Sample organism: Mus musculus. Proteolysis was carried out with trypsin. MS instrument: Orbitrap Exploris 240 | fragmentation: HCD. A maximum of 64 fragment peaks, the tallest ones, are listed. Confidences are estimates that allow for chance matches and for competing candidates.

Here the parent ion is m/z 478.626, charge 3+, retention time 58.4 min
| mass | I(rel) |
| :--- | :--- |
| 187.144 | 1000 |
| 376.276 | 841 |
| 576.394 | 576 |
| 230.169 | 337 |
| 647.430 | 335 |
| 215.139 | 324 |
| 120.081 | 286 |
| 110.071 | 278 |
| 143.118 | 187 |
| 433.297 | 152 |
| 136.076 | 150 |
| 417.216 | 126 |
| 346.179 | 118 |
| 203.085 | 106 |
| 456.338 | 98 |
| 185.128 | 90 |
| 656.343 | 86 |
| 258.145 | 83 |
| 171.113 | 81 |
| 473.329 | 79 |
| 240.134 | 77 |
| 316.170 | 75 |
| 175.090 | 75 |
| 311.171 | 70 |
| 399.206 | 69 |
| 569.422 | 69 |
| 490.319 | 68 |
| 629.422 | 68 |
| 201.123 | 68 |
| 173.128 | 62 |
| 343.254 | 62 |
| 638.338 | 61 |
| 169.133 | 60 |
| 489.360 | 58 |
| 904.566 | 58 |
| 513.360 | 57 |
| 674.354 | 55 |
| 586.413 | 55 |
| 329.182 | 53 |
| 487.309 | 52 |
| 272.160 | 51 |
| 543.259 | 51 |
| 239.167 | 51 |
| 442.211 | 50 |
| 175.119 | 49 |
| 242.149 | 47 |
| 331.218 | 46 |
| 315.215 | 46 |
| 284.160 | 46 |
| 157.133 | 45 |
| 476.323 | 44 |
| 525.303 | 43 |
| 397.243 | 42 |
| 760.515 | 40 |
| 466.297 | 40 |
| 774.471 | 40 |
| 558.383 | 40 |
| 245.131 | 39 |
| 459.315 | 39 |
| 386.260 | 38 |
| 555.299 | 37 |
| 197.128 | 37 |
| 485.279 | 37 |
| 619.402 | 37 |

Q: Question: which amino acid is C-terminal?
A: Lysine [K].

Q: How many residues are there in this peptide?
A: The peptide has 12 residues.

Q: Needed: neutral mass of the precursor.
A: Result 1432.856 Da; calc: (m/z − 1.00728) × 3.

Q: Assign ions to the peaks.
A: 376.276 -> y1; 239.167 -> y2^2; 576.394 -> y3; 647.430 -> y4; 760.515 -> y5; 904.566 -> y7; 215.139 -> b2; 346.179 -> b3; 417.216 -> b4; 674.354 -> b7; 459.315 -> y2-H2O; 558.383 -> y3-H2O; 629.422 -> y4-H2O; 315.215 -> y4-H2O^2; 197.128 -> b2-H2O; 399.206 -> b4-H2O; 656.343 -> b7-H2O; 187.144 -> a2; 143.118 -> internal LG-CO; 157.133 -> internal AL-CO; 171.113 -> internal LG; 173.128 -> internal SL-CO; 175.090 -> internal MA-CO; 185.128 -> internal AL; 201.123 -> internal SL; 203.085 -> internal MA; 240.134 -> internal LGS-H2O; 242.149 -> internal ALG; 245.131 -> internal LM; 258.145 -> internal LGS; 272.160 -> internal SLA; 316.170 -> internal LMA; 329.182 -> internal ALGS; 230.169 -> intact tag

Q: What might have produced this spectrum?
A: TLMALGSLAVTK[+229.1629] - 99%